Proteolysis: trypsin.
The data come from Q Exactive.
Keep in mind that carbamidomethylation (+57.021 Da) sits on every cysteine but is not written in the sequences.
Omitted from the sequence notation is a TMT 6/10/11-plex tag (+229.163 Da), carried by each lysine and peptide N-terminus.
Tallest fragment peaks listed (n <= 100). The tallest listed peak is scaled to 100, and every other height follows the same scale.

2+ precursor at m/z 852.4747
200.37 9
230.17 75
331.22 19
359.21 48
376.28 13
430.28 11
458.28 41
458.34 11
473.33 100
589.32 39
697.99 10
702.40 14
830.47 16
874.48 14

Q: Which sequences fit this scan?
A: EVMLQNGETPK
Posterior probability: 0.99
Lower-ranked matches: none close

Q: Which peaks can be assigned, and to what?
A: 473.33 y2, 230.17 cleaved tag, 359.21 b1, 458.28 b2, 589.32 b3, 331.22 a1, 830.47 b5, 702.40 b4, 874.48 y6, 376.28 y1, 430.28 a2